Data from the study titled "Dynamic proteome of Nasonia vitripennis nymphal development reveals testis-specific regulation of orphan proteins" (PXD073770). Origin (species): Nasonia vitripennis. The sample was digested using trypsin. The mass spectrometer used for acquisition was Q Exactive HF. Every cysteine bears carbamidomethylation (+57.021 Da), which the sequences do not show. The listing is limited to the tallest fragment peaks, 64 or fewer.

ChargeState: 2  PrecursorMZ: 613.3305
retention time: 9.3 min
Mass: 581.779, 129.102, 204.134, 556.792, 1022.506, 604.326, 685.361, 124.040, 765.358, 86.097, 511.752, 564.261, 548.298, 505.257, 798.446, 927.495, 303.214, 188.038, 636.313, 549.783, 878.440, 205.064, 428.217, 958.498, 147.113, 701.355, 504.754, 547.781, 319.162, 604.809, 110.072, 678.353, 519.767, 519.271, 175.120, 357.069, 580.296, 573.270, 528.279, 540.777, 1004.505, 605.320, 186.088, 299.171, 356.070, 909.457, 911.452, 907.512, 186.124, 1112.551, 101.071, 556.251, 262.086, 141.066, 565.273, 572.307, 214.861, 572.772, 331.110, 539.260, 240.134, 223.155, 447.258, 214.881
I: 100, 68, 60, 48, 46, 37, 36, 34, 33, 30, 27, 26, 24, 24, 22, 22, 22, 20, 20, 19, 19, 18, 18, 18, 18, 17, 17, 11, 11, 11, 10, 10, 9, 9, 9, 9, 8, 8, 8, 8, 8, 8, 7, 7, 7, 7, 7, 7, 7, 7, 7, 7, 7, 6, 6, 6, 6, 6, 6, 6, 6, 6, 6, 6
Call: IGQEIHTKDGK, probability 0.99
Backbone bonds with an ion: 10 of 10
Taxon: Nasonia vitripennis
Neutral mass: 1224.646 Da
Residues the ladder does not order: none
Assignments: {"86.10": "imm(L/I)", "101.07": "imm(Q)", "110.07": "imm(H)", "129.10": "y1-H2O", "147.11": "y1", "186.12": "y2-H2O", "204.13": "y2", "299.17": "b3", "319.16": "y3", "428.22": "b4", "447.26": "y4", "519.27": "y9-H2O^2", "519.77": "y9-NH3^2", "528.28": "y9^2", "547.78": "y10-H2O^2", "548.30": "y5", "556.79": "y10^2", "604.33": "parent-H2O^2", "604.81": "parent-NH3^2", "678.35": "b6", "685.36": "y6", "798.45": "y7", "907.51": "b8", "927.50": "y8", "1004.51": "b9-H2O", "1112.55": "y10"}
Probable co-eluting peptide: GM(+15.99)GSIEAM(+15.99)DRK (2+), giving b2 205.06, b3 262.09, y2 303.21, y4 565.27, y5 636.31, y6 765.36, y7 878.44